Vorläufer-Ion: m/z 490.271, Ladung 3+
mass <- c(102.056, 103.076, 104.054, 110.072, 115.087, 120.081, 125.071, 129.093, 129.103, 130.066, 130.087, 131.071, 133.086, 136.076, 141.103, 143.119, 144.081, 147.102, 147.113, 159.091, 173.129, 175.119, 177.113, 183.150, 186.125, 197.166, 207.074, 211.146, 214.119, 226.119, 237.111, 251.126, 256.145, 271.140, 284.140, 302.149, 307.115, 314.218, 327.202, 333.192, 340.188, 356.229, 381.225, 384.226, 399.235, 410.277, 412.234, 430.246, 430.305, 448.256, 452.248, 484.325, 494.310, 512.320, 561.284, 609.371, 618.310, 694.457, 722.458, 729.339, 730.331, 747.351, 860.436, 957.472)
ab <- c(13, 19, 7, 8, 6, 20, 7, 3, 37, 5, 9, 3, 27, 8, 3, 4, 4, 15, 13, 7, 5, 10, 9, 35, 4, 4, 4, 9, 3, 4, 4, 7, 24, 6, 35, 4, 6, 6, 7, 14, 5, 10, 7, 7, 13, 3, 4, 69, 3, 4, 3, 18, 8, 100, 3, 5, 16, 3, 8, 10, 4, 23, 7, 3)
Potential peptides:
1. KGGVGLPIEGMPWK	0.99
Explained intensity: 70% | Cleavages seen: 10 of 13 | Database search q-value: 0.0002 | Precursor neutral mass: 1467.791 Da | Residues whose order the peaks leave open: K1-G2, G3-G5
Explained peaks:
y1	147.113
y2	333.192
y3	430.246
y4	561.284
y5	618.310
y6	747.351
y7	860.436
b2	186.125
b5	399.235
b6	512.320
b7	609.371
b8	722.458
y1-H2O	129.103
y1-NH3	130.087
y3-H2O	412.234
y6-H2O	729.339
y6-NH3	730.331
b3-NH3	226.119
b5-H2O	381.225
b6-H2O	494.310
a6	484.325
LP-CO internal	183.150
LP internal	211.146
GGV internal	214.119
PW-CO internal	256.145
GGVG internal	271.140
PW internal	284.140
GVGL internal	327.202
PIE internal	340.188
immonium E	102.056
immonium M	104.054
immonium W	159.091

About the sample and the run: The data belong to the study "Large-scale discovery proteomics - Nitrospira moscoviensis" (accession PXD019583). Source species: Nitrospira moscoviensis. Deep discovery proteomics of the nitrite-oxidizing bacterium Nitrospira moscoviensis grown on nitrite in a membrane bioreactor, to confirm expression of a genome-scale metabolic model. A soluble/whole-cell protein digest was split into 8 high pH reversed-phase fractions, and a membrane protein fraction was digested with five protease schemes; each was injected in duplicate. Conditions of this sample: strain: M-1; genome: NZ_CP011801.1; material: cells; medium: NOB mineral salts medium with nitrite; setting: membrane bioreactor, steady state; extract: membrane protein fraction (DDM solubilised). Cleaved with trypsin. The data come from Q Exactive.